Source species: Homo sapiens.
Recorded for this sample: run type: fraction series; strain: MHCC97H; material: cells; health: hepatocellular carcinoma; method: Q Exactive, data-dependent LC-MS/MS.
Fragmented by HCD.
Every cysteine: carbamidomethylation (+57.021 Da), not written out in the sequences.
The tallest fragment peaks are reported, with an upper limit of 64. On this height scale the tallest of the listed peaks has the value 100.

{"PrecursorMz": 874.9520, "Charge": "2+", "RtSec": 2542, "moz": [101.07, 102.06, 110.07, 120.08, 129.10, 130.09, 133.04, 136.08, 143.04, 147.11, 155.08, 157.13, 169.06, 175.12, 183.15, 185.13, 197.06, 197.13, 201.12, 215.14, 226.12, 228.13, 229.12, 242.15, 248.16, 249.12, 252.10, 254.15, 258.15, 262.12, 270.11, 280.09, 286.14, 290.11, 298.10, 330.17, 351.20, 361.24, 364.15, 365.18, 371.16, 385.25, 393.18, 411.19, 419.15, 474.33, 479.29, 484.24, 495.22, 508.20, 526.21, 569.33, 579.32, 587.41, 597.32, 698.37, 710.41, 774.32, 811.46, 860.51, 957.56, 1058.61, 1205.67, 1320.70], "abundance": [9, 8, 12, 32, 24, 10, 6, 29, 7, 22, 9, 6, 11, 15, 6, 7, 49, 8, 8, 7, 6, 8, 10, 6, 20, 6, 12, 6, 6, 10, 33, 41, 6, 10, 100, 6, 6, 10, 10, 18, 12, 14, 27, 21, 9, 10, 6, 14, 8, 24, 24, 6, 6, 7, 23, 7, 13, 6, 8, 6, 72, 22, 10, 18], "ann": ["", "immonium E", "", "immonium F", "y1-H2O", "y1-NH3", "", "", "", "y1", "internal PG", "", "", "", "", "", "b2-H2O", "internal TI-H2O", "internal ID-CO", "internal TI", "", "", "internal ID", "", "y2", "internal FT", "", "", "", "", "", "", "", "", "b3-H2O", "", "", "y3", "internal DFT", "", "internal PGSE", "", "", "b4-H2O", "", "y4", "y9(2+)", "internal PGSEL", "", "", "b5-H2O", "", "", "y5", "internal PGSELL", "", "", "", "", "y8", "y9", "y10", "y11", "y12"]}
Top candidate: [Acetyl]-DGTIDFTPGSELLITK 0.99
Formula: C78H125N17O28 | Monoisotopic mass: 1747.8880 Da | Cleavages seen: 10 of 15 | Taxon: Homo sapiens | Residues the ladder does not order: D1-I4, G9-E11